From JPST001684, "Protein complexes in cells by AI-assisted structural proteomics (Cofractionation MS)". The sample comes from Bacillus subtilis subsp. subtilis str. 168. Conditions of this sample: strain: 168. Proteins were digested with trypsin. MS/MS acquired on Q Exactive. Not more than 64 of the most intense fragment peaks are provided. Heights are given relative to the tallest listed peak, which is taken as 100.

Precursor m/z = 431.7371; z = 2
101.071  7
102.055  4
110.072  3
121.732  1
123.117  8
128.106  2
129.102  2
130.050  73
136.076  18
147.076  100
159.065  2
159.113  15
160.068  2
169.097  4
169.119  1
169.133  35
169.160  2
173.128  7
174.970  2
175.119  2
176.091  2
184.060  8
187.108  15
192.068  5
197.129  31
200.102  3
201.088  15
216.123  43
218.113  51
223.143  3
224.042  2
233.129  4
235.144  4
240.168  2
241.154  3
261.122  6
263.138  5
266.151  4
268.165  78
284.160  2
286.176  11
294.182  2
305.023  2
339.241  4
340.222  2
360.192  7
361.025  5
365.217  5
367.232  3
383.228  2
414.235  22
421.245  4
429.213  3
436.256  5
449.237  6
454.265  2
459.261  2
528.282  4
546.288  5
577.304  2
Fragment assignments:
147.076,y1
218.113,y2
414.235,y4
577.304,y5
187.108,b2
286.176,b3
449.237,b4
546.288,b5
130.050,y1-NH3
200.102,y2-H2O
201.088,y2-NH3
169.097,b2-H2O
268.165,b3-H2O
528.282,b5-H2O
159.113,a2
421.245,a4
169.133,internal-PV-CO
197.129,internal-PV
233.129,internal-YP-CO
235.144,internal-VY-CO
261.122,internal-YP
263.138,internal-VY
360.192,internal-VYP
459.261,internal-VYPV
101.071,Imm-Q
136.076,Imm-Y
Proposed peptide: VSVYPVAQ
Confidence in the match: high
Error: +0.0 ppm | Protein's organism: Bacillus subtilis | Observed mass: 861.460 Da | Order not fixed by the main ion series: V1-S2